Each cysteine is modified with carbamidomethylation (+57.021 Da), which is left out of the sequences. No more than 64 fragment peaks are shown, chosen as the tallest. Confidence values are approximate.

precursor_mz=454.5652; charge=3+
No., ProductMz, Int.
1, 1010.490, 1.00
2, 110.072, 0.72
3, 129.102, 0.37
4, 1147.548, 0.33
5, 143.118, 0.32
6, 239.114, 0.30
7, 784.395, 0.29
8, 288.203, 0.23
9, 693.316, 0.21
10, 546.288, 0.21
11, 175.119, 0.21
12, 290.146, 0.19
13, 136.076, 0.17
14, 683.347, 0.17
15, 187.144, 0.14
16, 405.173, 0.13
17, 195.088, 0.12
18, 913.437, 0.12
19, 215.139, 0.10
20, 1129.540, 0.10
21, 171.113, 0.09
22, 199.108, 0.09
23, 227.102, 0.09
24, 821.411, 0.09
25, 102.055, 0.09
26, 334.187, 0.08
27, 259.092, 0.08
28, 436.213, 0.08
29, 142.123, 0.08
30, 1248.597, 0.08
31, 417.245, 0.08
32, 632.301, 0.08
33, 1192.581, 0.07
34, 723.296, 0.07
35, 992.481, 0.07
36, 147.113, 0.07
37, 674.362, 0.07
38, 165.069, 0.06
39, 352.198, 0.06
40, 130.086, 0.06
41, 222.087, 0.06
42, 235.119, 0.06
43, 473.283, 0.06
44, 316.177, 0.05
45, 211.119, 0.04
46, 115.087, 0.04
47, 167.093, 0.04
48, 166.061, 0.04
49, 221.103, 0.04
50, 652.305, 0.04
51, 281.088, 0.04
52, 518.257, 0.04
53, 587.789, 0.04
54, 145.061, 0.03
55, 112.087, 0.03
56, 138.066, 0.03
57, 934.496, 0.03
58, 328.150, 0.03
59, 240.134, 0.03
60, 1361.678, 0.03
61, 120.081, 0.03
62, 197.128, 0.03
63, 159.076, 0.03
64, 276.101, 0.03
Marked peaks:
175.119: y1
288.203: y2
417.245: y3
546.288: y4
683.347: y5
784.395: y6
913.437: y7
1010.490: y8
1147.548: y9
1248.597: y10
215.139: b2
352.198: b3
992.481: y8-H2O
1129.540: y9-H2O
197.128: b2-H2O
334.187: b3-H2O
187.144: a2
1361.678: p
199.108: int(PE-CO)
211.119: int(TH-CO)
221.103: int(TH-H2O)
227.102: int(PE)
235.119: int(HP)
239.114: int(TH)
259.092: int(EE)
328.150: int(PET)
723.296: int(PETHEE)
102.055: immonium E
110.072: immonium H
112.087: immonium R-NH3
Assignment: ITHPETHEELR (confident)
Chemical formula: C58H92N18O20
Calculated mass: 1360.6735 Da
Matched intensity: 63%
Bond coverage: 10 of 10
Residues the ladder does not order: none

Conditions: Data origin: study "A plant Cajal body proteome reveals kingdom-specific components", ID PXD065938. The sample is from Nicotiana benthamiana. Enzymatic digestion was performed using trypsin. These are deconvoluted peaks, so an ion of higher charge, the precursor included, can appear at its 1+ m/z.